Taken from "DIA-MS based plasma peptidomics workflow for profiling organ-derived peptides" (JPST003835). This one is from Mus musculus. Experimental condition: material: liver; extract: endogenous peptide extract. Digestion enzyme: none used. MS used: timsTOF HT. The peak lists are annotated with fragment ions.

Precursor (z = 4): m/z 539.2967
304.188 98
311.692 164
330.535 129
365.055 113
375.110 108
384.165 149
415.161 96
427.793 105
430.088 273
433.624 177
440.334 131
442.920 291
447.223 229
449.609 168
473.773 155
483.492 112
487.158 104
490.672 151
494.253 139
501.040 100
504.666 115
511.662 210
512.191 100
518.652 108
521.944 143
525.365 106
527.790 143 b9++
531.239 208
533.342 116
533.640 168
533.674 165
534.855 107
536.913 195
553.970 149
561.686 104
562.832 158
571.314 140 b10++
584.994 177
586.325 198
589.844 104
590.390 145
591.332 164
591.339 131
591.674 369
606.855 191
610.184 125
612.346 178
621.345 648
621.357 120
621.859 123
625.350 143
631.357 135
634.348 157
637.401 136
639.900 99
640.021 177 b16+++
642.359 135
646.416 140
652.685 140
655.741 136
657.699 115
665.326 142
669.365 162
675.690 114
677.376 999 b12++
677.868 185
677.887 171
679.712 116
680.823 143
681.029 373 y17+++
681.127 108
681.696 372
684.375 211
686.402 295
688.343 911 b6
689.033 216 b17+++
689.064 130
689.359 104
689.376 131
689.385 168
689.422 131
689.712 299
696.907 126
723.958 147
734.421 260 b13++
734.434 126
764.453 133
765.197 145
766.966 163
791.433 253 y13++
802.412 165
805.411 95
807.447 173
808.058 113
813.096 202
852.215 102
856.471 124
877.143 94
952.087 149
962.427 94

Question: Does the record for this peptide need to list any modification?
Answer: No modification to report.

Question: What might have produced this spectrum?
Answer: {"LARTMDIPRSVLNFRFFA": "99%"}

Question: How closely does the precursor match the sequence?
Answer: Calculated m/z: 539.2965; error: +0.4 ppm.

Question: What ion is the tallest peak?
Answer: That peak, m/z 677.376, is b12++: the first 12 residues (LARTMDIPRSVL), charge 2+.